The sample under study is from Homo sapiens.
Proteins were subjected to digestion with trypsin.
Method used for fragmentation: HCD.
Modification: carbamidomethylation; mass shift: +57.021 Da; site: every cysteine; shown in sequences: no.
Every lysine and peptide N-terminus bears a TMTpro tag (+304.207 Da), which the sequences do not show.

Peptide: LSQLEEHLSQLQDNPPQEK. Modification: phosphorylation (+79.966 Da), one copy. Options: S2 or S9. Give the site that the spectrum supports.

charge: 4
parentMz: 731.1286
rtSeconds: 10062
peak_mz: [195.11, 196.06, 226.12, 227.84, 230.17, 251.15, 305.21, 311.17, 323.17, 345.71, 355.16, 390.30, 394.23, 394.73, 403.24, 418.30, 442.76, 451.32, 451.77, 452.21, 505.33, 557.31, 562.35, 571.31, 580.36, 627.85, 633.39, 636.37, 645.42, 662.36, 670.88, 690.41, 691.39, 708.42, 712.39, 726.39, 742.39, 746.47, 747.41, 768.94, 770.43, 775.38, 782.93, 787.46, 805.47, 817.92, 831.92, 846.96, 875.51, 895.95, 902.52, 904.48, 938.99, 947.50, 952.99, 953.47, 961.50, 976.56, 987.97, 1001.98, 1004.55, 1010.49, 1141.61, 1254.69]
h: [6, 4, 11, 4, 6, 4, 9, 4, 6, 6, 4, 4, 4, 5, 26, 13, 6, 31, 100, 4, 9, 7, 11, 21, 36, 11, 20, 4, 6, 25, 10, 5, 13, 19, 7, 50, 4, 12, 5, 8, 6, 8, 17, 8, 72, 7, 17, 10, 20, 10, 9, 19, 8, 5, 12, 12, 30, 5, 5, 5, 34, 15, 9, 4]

b7^2 at 571.31, b5 at 875.51 and b6 at 1004.55 can be explained by S9 but not by S2. The site is S9, and the peptide is written LSQLEEHLS[Phospho]QLQDNPPQEK.

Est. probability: 99%
What each peak is: {"451.77": "y5^2", "805.47": "y4", "726.39": "b10-H3PO4^2", "580.36": "y2", "1004.55": "b6", "451.32": "y1", "961.50": "b14-H3PO4^2", "403.24": "y4^2", "662.36": "b9-H3PO4^2", "571.31": "b7^2", "875.51": "b5", "633.39": "b3", "708.42": "y3", "904.48": "b13-H3PO4^2", "782.93": "b11-H3PO4^2", "831.92": "b11^2", "1010.49": "b14^2", "691.39": "y3-NH3", "418.30": "b1", "953.47": "b13^2", "746.47": "b4", "627.85": "b8^2", "226.12": "int(PQ)", "562.35": "y2-H2O", "846.96": "b12-H3PO4^2", "895.95": "b12^2", "305.21": "intact tag", "1141.61": "b7", "902.52": "y5", "505.33": "b2", "775.38": "b10^2", "787.46": "y4-H2O", "323.17": "int(PPQ)", "195.11": "int(PP)", "345.71": "y3-H2O^2", "442.76": "y5-H2O^2", "1001.98": "b14-NH3^2", "976.56": "a6", "690.41": "y3-H2O", "394.73": "y4-NH3^2", "452.21": "int(PPQE)", "394.23": "y4-H2O^2", "742.39": "y10-NH3^2", "251.15": "int(HL)", "355.16": "int(PQE)", "1254.69": "b8", "390.30": "a1"}